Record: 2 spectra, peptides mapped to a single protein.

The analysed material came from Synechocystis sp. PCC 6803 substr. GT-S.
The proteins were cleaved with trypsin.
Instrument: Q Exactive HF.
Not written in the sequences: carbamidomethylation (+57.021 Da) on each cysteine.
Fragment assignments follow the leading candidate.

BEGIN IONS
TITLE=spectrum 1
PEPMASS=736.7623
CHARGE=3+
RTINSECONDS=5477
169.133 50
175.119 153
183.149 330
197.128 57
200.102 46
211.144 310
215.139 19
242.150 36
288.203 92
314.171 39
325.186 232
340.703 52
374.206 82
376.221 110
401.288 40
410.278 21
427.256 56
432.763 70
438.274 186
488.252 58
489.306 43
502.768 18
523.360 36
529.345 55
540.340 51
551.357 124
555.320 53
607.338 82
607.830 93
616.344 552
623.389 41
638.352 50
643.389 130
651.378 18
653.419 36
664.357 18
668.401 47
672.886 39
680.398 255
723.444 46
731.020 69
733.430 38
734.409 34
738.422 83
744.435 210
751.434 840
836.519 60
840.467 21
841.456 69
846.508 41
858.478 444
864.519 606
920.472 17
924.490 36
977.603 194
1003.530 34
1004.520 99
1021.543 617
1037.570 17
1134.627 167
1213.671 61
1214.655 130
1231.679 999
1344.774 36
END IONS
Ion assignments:
175.12  y1 +R
288.20  y2 +L
401.29  y3 +L
529.35  y4 +Q
643.39  y5 +N
744.44  y6 +T
858.48  y7 +N
1021.54  y8 +Y
1134.63  y9 +L
1231.68  y10 +P
616.34  y10 2+
1344.77  y11 +L
672.89  y11 2+
197.13  b2 +PV
325.19  b3 +Q
438.27  b4 +I
551.36  b5 +L
680.40  b6 +E
751.43  b7 +A
864.52  b8 +L
977.60  b9 +L
840.47  y7-H2O
841.46  y7-NH3
1003.53  y8-H2O
1004.52  y8-NH3
1213.67  y10-H2O
1214.66  y10-NH3
607.34  y10-H2O 2+
607.83  y10-NH3 2+
733.43  b7-H2O
734.41  b7-NH3
846.51  b8-H2O
169.13  a2
410.28  a4
523.36  a5
723.44  a7
836.52  a8
183.15  internal-LP-CO
211.14  internal-LP
242.15  internal-QI
314.17  internal-LEA
374.21  internal-PLY
427.26  internal-ILEA
488.25  internal-PLYN
Shortlist:
1. PVQILEALLPLYNTNQLLR (99%)

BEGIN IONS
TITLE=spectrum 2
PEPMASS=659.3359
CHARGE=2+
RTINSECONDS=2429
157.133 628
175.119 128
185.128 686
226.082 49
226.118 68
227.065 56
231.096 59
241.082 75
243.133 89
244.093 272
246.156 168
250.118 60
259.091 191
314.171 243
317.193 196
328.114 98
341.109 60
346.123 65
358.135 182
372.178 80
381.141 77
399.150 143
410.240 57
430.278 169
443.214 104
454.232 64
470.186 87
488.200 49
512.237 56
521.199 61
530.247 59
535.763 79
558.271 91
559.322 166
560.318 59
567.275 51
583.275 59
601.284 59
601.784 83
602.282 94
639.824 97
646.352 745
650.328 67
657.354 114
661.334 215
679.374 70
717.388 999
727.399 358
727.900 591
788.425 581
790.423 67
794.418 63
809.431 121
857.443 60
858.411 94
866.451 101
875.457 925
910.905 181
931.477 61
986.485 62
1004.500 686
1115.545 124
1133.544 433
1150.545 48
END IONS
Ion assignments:
175.12  y1 +R
246.16  y2 +A
317.19  y3 +A
430.28  y4 +L
559.32  y5 +E
646.35  y6 +S
717.39  y7 +A
788.43  y8 +A
875.46  y9 +S
1004.50  y10 +E
1133.54  y11 +Q[Deamidated]
567.28  y11 2+
185.13  b2 +AL
314.17  b3 +Q[Deamidated]
443.21  b4 +E
530.25  b5 +S
601.28  b6 +A
857.44  y9-H2O
986.49  y10-H2O
558.27  y11-H2O 2+
512.24  b5-H2O
583.28  b6-H2O
157.13  a2
650.33  p-H2O 2+
231.10  internal-Q[Deamidated]E-CO
241.08  internal-Q[Deamidated]E-H2O
243.13  internal-LQ[Deamidated]
259.09  internal-Q[Deamidated]E
328.11  internal-Q[Deamidated]ES-H2O
346.12  internal-Q[Deamidated]ES
372.18  internal-LQ[Deamidated]E
Shortlist:
1. ALQ[Deamidated]ESAASELAAR (99%)

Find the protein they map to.
ATP synthase gamma chain (atpG, P17253).

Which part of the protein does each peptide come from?
PVQILEALLPLYNTNQLLR (239-257), ALQESAASELAAR (258-270).

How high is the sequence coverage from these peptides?
A total of 32 of 314 residues (10%).